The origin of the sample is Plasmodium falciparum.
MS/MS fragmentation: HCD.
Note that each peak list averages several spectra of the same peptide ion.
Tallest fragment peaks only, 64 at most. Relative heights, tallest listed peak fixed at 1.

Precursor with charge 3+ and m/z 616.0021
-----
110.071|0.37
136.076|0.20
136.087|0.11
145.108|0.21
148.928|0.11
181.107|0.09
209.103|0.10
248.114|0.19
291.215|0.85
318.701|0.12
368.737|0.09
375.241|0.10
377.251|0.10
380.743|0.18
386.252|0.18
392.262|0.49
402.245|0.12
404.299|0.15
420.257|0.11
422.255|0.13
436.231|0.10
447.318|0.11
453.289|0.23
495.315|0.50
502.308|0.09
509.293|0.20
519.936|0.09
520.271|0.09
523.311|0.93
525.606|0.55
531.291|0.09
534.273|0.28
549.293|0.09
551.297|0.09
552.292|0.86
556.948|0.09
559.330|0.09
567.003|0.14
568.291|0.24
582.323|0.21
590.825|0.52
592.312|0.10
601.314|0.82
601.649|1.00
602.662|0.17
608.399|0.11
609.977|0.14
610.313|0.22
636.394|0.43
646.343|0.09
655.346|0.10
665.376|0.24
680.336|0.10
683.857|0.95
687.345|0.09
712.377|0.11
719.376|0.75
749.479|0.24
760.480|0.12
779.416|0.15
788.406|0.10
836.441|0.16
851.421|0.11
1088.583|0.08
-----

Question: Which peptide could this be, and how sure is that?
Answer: [iTRAQ4plex]-IQHILC[Carbamidomethyl]TGNLC[Carbamidomethyl]TK[iTRAQ4plex] (99%)

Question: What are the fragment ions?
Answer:
y1: 291.215
y2: 392.262
y3: 552.292
y4: 665.376
y5: 779.416
y6: 836.441
b2: 386.252
b3: 523.311
b4: 636.394
b4(2+): 318.701
b5: 749.479
b5(2+): 375.241
a3: 495.315
a4: 608.399
immonium H: 110.071
tag ion: 145.108

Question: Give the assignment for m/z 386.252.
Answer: m/z: 386.252 | Ion: b2 | Description: the first 2 residues (IQ), charge 1+

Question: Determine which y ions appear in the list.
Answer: y1, y2, y3, y4, y5 and y6.